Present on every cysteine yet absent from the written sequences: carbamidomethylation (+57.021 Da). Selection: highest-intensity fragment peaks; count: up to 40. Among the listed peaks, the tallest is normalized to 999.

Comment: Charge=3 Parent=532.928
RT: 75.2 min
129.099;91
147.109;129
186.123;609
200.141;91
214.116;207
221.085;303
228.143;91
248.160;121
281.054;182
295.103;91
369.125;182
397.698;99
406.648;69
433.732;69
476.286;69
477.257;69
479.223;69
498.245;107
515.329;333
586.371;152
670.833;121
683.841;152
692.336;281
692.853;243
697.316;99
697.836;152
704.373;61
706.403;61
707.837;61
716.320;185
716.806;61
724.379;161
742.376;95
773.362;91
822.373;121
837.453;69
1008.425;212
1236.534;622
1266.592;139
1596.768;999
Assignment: NVVTQLEADLDITK with a calcium ion in place of two protons (+37.947 Da) (unlocalised) (40%); alternatively none of these (60%)
Measured neutral mass: 1595.762 Da
Peak annotations:
* 147.109 = y1
* 186.123 = a2
* 214.116 = b2
* 248.160 = y2
* 692.336 = y12(2+)
* 704.373 = y6
* 822.373 = b7
* 1008.425 = b9
* 1236.534 = b11
* 1266.592 = y11-H2O
* 1596.768 = prec

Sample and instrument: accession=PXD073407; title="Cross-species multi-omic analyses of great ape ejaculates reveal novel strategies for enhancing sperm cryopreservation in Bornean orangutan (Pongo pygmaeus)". Organisms in this study: Pan troglodytes and Pongo pygmaeus. Sample conditions: material: sperm cells. The peptides result from digestion with trypsin. Measured on Orbitrap Fusion.